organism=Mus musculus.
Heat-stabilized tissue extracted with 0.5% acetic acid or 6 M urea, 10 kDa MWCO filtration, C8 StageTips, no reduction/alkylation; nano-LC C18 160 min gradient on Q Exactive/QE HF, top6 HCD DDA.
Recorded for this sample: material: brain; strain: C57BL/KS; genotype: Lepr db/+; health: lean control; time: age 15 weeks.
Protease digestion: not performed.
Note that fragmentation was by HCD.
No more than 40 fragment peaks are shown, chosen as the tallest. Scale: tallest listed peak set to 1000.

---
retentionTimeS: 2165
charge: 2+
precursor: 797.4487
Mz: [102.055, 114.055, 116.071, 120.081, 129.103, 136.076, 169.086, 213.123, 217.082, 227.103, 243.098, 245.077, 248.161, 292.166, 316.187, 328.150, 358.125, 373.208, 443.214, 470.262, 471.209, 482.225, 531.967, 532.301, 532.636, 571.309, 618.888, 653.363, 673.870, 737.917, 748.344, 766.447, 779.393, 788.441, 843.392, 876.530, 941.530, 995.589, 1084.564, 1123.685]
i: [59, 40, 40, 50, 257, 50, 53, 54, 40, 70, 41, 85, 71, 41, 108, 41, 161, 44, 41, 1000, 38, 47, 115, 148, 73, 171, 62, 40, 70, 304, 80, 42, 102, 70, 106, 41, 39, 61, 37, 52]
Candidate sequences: {"(+42.01)-AEDIKTKIKNYKT": "99%"}
Molecular formula: C71H120N18O23 | Calculated mass: 1592.8774 Da | Share of listed intensity explained: 32% | Cleavages seen: 9 of 12 | Measured neutral mass: 1592.883 Da | Stretches of unproven order: T6-K7, K9-Y11
Explained peaks: [(102.06, "y1-H2O"), (114.06, "b1"), (136.08, "immonium Y"), (243.10, "b2"), (248.16, "y2"), (358.13, "b3"), (443.21, "a4"), (471.21, "b4"), (618.89, "y10(2+)"), (653.36, "y5"), (673.87, "b11(2+)"), (737.92, "b12(2+)"), (766.45, "y6"), (788.44, "precursor-H2O(2+)"), (876.53, "y7-H2O"), (941.53, "b8"), (995.59, "y8"), (1123.69, "y9")]